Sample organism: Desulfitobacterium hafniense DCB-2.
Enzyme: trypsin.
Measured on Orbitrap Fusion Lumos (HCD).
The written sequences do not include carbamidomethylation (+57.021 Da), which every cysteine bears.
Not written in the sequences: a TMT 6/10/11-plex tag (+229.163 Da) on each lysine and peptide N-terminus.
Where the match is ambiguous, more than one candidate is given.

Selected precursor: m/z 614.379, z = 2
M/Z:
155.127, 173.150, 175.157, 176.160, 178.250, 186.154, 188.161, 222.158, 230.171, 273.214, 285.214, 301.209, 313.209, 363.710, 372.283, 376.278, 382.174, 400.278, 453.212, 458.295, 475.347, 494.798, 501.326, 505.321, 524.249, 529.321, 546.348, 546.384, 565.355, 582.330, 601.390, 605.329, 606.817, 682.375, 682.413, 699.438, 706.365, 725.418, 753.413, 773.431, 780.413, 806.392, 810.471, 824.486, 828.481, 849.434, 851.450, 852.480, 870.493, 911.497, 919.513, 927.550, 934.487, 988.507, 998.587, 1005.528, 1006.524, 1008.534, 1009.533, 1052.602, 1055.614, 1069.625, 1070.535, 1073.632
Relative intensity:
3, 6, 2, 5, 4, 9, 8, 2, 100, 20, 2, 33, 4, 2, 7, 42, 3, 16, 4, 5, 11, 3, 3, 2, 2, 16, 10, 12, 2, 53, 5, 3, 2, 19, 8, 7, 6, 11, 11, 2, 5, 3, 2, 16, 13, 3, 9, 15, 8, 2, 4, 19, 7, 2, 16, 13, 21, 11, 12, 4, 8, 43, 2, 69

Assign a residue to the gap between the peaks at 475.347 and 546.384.
A difference of 71.037 is observed; it matches alanine (A), residue mass 71.037.

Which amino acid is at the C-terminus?
K = lysine.

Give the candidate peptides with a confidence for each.
AVEH[+15.9949]AVK
Probability correct: 0.90
Lower-ranked matches: none close

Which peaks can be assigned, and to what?
230.171 whole tag, 273.214 a1, 301.209 b1, 372.283 a2, 376.278 y1, 382.174 int(VEH[+15.9949]), 400.278 b2, 453.212 int(VEH[+15.9949]A), 475.347 y2, 501.326 a3, 529.321 b3, 546.384 y3, 682.375 b4, 682.413 y4-NH3, 699.438 y4, 725.418 a5, 753.413 b5, 810.471 y5-H2O, 824.486 a6, 828.481 y5, 852.480 b6, 927.550 y6

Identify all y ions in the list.
y1, y2, y3, y4, y5 and y6.

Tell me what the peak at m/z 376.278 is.
The peak at m/z 376.278 belongs to y1, i.e. the last residue (K), charge 1+.

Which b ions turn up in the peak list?
b1, b2, b3, b4, b5 and b6.